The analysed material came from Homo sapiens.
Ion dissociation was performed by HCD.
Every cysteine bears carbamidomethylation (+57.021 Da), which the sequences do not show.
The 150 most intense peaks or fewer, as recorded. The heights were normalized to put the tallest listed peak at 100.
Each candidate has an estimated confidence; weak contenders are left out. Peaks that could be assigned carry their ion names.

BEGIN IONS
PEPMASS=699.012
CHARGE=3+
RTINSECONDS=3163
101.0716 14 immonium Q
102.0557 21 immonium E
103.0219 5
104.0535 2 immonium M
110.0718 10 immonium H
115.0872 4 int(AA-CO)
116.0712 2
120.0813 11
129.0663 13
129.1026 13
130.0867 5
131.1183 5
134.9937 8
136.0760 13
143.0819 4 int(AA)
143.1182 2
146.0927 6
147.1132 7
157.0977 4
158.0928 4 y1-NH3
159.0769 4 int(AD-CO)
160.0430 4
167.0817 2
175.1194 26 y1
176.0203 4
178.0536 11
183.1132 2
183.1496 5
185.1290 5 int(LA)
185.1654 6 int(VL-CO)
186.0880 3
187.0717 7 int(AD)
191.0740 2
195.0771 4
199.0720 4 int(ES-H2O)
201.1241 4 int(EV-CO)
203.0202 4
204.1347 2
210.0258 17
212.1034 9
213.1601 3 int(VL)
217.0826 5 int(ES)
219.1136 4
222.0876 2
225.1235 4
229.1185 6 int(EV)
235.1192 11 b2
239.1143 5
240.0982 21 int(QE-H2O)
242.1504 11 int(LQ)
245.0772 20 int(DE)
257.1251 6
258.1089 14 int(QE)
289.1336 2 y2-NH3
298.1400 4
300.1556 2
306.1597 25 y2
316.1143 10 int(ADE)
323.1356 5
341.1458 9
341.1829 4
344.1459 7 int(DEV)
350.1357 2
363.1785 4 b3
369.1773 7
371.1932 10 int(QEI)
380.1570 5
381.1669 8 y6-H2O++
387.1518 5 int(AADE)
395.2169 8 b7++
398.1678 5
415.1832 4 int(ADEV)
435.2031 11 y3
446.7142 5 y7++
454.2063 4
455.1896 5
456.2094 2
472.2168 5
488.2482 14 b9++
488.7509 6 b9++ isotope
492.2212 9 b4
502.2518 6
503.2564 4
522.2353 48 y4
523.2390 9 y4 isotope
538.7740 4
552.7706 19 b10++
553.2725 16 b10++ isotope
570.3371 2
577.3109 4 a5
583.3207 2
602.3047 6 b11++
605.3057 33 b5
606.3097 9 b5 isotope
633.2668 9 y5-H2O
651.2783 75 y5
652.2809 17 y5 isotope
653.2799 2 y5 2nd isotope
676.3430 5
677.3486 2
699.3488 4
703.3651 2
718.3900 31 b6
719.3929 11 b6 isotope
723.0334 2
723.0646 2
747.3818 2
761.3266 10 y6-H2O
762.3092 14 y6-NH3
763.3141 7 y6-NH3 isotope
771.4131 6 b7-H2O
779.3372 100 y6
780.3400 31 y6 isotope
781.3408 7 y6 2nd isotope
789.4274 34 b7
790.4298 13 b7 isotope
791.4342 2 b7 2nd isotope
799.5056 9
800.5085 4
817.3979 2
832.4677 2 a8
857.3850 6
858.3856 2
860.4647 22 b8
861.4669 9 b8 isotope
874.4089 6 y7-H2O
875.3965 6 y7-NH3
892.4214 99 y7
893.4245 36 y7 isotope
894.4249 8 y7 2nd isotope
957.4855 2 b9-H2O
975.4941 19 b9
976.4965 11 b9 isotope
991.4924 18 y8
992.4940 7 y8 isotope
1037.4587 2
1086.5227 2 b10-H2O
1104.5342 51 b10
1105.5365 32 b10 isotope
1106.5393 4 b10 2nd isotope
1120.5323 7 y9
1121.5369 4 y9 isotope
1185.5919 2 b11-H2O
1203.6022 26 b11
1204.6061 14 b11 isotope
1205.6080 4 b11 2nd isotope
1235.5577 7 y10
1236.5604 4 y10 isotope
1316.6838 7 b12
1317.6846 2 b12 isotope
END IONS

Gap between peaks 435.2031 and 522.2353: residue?
That is a gap of 87.0322, so it matches serine (S) (residue mass 87.0320).

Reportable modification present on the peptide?
No, none.

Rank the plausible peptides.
{"PHQEILAADEVLQESEMR": "99%"}